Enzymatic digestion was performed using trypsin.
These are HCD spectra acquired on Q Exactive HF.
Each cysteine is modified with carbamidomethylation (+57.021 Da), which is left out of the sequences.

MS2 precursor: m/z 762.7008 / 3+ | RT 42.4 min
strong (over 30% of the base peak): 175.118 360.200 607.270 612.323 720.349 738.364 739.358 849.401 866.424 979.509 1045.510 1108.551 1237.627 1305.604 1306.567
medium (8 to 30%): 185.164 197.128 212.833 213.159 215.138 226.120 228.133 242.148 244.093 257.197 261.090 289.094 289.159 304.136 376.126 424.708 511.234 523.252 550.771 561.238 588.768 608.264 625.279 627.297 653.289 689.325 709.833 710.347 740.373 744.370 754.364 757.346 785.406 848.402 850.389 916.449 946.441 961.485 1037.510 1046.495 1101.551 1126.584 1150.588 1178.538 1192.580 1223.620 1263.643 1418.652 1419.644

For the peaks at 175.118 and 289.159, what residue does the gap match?
Between the peaks lies a gap of 114.041, matching asparagine (N), for which the residue mass is 114.043.

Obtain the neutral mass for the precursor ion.
2285.081 Da, which is the difference m/z − 1.00728 multiplied by 3.

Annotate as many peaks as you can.
175.118 y1 | 289.159 y2 | 627.297 y5 | 740.373 y6 | 257.197 b2 | 689.325 b6 | 916.449 b8 | 1045.510 b9 | 523.252 b9^2+ | 588.768 b10^2+ | 653.289 b11^2+ | 1418.652 b12 | 709.833 b12^2+ | 848.402 y14-NH3^2+ | 1419.644 b12 13C

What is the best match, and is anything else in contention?
KKMEGDLNEMEIQLNHSNR
Match confidence: 90%

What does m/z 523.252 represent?
The peak at m/z 523.252 comes from b9^2+, that is, the first 9 residues (KKMEGDLNE), charge 2+.

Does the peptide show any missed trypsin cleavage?
2 missed: after K1 and K2.

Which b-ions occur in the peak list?
b2, b6, b8, b9, b10, b11 and b12.

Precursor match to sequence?
Error -3.8 ppm vs. calculated m/z 762.7037.